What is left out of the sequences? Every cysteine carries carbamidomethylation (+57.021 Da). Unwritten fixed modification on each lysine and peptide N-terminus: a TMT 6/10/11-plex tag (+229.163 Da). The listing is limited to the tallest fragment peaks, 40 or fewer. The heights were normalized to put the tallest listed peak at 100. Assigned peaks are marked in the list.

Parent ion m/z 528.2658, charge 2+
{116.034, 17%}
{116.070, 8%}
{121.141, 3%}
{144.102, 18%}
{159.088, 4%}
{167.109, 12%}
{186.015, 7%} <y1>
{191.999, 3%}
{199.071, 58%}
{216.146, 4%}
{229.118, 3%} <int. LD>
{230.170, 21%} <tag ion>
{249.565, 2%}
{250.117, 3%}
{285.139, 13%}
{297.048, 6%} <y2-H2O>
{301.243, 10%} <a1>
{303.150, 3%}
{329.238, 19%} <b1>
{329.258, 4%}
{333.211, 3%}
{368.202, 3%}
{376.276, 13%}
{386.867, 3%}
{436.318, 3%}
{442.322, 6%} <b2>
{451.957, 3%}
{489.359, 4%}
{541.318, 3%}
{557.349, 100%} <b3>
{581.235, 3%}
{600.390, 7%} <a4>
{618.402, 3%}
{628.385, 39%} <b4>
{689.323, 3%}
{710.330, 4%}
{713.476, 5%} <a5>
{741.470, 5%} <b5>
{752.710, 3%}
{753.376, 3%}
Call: VLDALES(+79.97) (very strong)
Mods: phosphorylation on S7; Precursor error: +1.9 ppm; Matched intensity: 53%; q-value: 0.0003; Neutral mass: 1054.517 Da

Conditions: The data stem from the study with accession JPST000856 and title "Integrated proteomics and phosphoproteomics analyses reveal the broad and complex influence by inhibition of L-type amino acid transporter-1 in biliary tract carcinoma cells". The sample originates from Homo sapiens. Conditions of this sample: strain: KKU-213; material: biliary tract cancer cells; extract: IMAC phosphopeptide enrichment. Digestion was done with trypsin. Tandem mass spectra were obtained on Q Exactive.